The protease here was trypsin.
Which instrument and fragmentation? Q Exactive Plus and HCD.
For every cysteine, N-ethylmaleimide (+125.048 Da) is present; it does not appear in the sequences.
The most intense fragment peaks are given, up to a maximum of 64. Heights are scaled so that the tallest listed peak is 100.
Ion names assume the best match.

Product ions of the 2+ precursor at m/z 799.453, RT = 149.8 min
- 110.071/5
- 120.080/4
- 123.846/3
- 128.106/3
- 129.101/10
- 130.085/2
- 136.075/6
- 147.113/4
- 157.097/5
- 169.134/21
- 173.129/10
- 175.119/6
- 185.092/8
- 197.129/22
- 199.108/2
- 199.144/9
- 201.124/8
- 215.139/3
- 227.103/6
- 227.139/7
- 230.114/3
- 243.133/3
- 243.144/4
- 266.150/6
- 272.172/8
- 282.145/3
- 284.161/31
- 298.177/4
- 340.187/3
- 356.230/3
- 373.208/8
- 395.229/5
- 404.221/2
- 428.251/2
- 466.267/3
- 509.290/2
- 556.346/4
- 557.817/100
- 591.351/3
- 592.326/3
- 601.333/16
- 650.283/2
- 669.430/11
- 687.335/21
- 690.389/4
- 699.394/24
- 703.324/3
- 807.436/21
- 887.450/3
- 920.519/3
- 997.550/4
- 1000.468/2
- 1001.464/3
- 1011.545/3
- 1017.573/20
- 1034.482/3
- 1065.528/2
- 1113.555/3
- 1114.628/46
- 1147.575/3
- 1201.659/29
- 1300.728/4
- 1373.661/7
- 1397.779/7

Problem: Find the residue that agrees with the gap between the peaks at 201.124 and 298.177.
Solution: The gap amounts to 97.053; the matching residue is proline (P) at residue mass 97.053.

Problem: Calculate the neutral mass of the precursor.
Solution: It comes to 1596.891 Da, via (m/z − 1.00728) × 2.

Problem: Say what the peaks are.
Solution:
- y1, 175.119
- y7, 807.436
- y7^2, 404.221
- y8, 920.519
- y9, 1017.573
- y9^2, 509.290
- y10, 1114.628
- y10^2, 557.817
- y11, 1201.659
- y11^2, 601.333
- y12, 1300.728
- y13, 1397.779
- y13^2, 699.394
- b2, 201.124
- b3, 298.177
- y11-H2O^2, 592.326
- y13-H2O^2, 690.389
- b5-H2O, 466.267
- a2, 173.129
- internal SP-CO, 157.097
- internal VP-CO, 169.134
- internal SP, 185.092
- internal VP, 197.129
- internal PVS-H2O, 266.150
- internal SPP, 282.145
- internal PVS, 284.161
- internal AVTT, 373.208
- internal SPPL, 395.229
- internal PVSPPL, 591.351
- imm Y, 136.075

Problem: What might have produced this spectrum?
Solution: TVPVSPPLPAVTTYR, 0.99

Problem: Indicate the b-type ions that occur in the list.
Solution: b2 and b3.

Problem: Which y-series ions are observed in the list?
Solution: y1, y7, y8, y9, y10, y11, y12 and y13.

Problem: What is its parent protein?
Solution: Lethal (1) G0289, isoform D (l(1)G0289, A0ACD4DAV1), residues 64 to 78.

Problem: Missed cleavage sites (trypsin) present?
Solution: None.